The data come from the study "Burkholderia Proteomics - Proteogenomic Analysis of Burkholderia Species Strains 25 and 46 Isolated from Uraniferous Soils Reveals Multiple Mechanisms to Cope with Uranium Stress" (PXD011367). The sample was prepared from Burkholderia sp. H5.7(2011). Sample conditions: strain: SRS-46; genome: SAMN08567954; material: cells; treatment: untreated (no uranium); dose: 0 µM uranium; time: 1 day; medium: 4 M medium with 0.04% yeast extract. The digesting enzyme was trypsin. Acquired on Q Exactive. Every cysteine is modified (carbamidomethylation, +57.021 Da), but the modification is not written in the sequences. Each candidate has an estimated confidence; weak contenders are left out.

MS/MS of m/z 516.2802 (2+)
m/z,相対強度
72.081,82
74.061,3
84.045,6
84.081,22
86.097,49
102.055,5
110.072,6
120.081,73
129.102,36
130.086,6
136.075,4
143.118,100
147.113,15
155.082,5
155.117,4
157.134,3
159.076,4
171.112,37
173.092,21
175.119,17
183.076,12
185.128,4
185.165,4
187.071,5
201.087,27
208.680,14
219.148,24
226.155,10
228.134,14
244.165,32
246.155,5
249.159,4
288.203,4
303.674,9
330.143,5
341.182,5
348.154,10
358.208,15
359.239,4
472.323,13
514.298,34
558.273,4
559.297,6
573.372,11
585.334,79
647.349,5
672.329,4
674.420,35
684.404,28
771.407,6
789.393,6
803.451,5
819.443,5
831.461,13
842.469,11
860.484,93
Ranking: {"EAFVAGVNPK": "99%"}
Chemical formula: C47H74N12O14; Precursor error: +1.1 ppm; Cleavages seen: 7 of 9; Precursor neutral mass: 1030.546 Da
Marked peaks: 147.11 y1+ +K, 244.17 y2+ +P, 358.21 y3+ +N, 514.30 y5+ +GV, 585.33 y6+ +A, 684.40 y7+ +V, 201.09 b2+ +EA, 348.15 b3+ +F, 129.10 y1-H2O+, 130.09 y1-NH3+, 226.16 y2-H2O+, 341.18 y3-NH3+, 183.08 b2-H2O+, 330.14 b3-H2O+, 102.06 a1+, 173.09 a2+, 72.08 Imm-V, 84.05 Imm-E-H2O, 84.08 Imm-K-NH3, 120.08 Imm-F
Apparently also in the isolation window: AVGETTIIAR (2+, m/z 515.80): 171.11 b2+, 175.12 y1+, 228.13 b3+, 246.16 y2+, 359.24 y3+, 472.32 y4+, 573.37 y5+, 674.42 y6+, 860.48 y8+